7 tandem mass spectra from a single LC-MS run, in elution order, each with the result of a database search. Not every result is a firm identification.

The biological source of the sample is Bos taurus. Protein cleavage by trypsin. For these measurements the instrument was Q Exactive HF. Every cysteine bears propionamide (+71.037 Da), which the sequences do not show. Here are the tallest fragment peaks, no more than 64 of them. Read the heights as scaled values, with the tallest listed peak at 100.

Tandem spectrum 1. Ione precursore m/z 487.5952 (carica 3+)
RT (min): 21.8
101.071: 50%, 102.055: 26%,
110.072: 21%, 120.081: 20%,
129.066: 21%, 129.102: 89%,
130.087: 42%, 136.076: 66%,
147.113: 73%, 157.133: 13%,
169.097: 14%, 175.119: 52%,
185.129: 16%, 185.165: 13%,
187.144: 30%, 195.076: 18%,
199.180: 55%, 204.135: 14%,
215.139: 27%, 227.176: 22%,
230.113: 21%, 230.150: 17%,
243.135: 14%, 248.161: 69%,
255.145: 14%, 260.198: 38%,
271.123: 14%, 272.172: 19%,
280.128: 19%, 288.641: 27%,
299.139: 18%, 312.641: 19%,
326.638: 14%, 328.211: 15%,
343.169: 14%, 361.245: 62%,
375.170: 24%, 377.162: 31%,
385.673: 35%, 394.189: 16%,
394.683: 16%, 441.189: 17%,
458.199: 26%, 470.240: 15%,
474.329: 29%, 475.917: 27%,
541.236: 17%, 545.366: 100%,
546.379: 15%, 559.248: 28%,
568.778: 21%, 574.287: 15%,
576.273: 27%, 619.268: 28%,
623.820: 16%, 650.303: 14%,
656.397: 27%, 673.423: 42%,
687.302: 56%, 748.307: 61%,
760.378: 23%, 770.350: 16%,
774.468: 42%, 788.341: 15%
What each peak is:
147.11,y1 +K
248.16,y2 +T
361.25,y3 +L
474.33,y4 +I
545.37,y5 +A
673.42,y6 +Q
774.47,y7 +T
343.17,b3 +GER
458.20,b4 +D
559.25,b5 +T
280.13,b5(2+)
687.30,b6 +Q
394.68,b7(2+) +T
129.10,y1-H2O
130.09,y1-NH3
230.15,y2-H2O
656.40,y6-NH3
328.21,y6-H2O(2+)
541.24,b5-H2O
271.12,b5-H2O(2+)
770.35,b7-H2O
385.67,b7-H2O(2+)
157.13,int. AI-CO
185.13,int. AI
187.14,int. LT-CO
199.18,int. IL-CO
215.14,int. LT
227.18,int. IL
230.11,int. TQ
101.07,Imm-Q
102.06,Imm-E
Ranked matches:
* GERDTQTQAILTK (confident)
Calculated monoisotopic mass: 1459.7631 Da
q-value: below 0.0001
Protein: COP9 signalosome complex subunit 1 (GPS1, A0AAA9S1F3)
Residues the ladder does not order: G1-R3

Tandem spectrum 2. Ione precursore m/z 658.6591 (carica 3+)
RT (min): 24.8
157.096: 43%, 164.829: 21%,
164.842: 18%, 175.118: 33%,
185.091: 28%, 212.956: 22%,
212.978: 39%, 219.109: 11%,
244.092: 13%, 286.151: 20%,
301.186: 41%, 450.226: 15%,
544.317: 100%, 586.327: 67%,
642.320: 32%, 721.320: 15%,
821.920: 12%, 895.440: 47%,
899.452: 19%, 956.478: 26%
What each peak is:
175.12,y1 +R
586.33,y5
899.45,y8 +PTD
450.23,y8(2+)
956.48,y9 +G
895.44,y18(2+)
185.09,b2 +SP
721.32,b8
286.15,y2-NH3
157.10,a2
Ranked matches:
* SPPASGHSTPVGPTDPVSQR (fairly confident)
Calculated monoisotopic mass: 1972.9603 Da
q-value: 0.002
Protein: protein-serine/threonine phosphatase (SSH3, F1MI92)
Residues the ladder does not order: S1-P2, P3-S8, T9-V11, P13-D15, P16-Q19

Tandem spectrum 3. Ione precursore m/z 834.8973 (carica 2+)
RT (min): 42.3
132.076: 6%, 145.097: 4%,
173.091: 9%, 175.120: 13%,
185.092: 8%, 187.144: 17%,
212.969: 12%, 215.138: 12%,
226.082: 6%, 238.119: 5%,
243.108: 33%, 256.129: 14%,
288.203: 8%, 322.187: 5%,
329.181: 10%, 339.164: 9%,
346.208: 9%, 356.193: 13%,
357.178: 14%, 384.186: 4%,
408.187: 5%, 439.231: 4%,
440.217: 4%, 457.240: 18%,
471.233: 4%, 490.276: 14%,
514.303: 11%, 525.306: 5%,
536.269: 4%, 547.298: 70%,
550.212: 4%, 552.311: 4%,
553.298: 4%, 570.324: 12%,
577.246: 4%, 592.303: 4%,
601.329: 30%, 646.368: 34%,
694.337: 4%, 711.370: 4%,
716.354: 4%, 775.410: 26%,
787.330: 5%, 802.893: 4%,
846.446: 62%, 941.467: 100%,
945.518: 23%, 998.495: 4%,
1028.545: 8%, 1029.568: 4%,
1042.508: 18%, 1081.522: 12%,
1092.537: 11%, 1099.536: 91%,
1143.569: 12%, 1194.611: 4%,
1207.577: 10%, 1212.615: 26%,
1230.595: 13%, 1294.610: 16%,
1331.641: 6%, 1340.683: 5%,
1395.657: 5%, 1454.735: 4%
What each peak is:
175.12,y1 +R
322.19,y2 +F
490.28,y4 +PA
547.30,y5 +G
646.37,y6 +V
775.41,y7 +E
846.45,y8 +A
945.52,y9 +V
1207.58,y11 +DM(+15.99)
1294.61,y12 +S
1395.66,y13 +T
173.09,b2 +AT
577.25,b6
1028.55,y10-CH4SO
256.13,b3-H2O
357.18,b4-H2O
145.10,a2
Ranked matches:
* ATTTSDM(+15.99)VAEVGPAFR (confident)
Calculated monoisotopic mass: 1667.7825 Da
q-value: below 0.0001
Protein: ATP-dependent (S)-NAD(P)H-hydrate dehydratase (NAXD, E1BNQ4)
Residues the ladder does not order: A1-T2, P13-A14
Probably co-isolated: TLNQLGTPQDSPELR [z=2] - b2 215.14, y2 288.20, b3 329.18, b4 457.24, b5 570.32, y5 601.33, y6 716.35, y8 941.47, y10 1099.54, y11 1212.62, y12 1340.68

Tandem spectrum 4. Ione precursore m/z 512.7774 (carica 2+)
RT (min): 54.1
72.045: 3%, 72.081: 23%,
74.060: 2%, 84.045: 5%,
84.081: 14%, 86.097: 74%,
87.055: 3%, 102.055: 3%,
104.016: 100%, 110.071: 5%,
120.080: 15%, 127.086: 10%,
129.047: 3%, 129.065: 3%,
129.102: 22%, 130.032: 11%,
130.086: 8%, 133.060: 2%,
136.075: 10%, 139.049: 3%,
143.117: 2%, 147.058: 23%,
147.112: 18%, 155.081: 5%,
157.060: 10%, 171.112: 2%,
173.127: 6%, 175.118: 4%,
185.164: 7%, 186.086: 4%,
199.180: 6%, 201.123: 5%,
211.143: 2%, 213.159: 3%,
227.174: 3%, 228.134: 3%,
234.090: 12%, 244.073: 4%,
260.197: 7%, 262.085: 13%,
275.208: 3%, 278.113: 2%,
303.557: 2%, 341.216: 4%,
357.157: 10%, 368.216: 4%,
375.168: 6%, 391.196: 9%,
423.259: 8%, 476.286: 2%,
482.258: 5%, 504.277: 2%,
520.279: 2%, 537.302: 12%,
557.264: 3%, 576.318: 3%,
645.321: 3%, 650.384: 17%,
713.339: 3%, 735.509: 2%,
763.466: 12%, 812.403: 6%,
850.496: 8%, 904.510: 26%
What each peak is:
147.11,y1 +K
260.20,y2 +L
423.26,y3 +Y
537.30,y4 +N
650.38,y5 +L
763.47,y6 +I
850.50,y7 +S
262.09,b2 +CS
375.17,b3 +I
129.10,y1-H2O
130.09,y1-NH3
520.28,y4-NH3
244.07,b2-H2O
357.16,b3-H2O
147.06,a1
234.09,a2
341.22,int. ILN
391.20,int. LNY
504.28,int. ILNY
84.08,Imm-K-NH3
86.10,Imm-L/I
87.06,Imm-N
136.08,Imm-Y
Ranked matches:
* CSILNYLK (confident)
Calculated monoisotopic mass: 1023.5423 Da
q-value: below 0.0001
Protein: Glutamate--cysteine ligase (GCLC, A0A3Q1MN33)
Residues the ladder does not order: none

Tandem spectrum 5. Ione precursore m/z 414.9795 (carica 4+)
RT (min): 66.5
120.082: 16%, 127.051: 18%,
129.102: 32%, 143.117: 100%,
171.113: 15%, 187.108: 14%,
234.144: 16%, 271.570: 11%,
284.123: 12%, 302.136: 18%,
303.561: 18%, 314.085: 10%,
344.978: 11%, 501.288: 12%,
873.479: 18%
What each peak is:
234.14,y2 +SK
873.48,y7
501.29,y8(2+) +K
171.11,b2 +GL
129.10,y1-H2O
143.12,a2
120.08,Imm-F
Ranked matches:
* GLGDVDVKELFHISK (fairly confident)
Calculated monoisotopic mass: 1655.8883 Da
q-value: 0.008
Protein: Phosphoenolpyruvate carboxykinase, cytosolic [GTP] (PCK1, Q8HYZ4)
Residues the ladder does not order: G1-L2, G3-V7, E9-I13, S14-K15

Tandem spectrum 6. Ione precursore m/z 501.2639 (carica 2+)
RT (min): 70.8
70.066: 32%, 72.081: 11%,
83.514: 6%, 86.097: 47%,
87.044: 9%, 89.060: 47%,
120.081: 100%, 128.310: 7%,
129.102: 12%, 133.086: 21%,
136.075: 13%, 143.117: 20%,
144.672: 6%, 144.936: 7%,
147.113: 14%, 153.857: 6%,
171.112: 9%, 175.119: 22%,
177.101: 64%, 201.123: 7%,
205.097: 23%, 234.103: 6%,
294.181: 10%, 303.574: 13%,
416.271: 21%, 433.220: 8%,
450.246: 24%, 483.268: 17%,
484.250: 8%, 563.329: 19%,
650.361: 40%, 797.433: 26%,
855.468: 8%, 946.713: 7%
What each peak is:
175.12,y1 +R
450.25,y3 +FQ
563.33,y4 +L
650.36,y5 +S
797.43,y6 +F
205.10,b2 +GF
433.22,y3-NH3
177.10,a2
201.12,int. SL
86.10,Imm-L/I
120.08,Imm-F
Ranked matches:
* GFFSLFQR (confident)
Calculated monoisotopic mass: 1000.5131 Da
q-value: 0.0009
Protein: Cordon-bleu WH2 repeat protein like 1 (COBLL1, A0A3Q1NNE9)
Residues the ladder does not order: G1-F2, F6-Q7

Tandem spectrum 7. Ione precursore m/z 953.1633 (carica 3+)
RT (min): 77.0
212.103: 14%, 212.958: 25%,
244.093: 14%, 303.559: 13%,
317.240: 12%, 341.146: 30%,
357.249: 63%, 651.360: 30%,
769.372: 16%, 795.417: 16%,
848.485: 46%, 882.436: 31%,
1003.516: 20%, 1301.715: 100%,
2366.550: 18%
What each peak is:
357.25,y3 +PIK
848.49,y7
1301.72,y11
651.36,y11(2+)
795.42,b7
212.10,int. PN
244.09,int. NE
341.15,int. EPN
Ranked matches:
* IANLM(+15.99)HVSPSLFTEPNEISQYLPIK (tentative)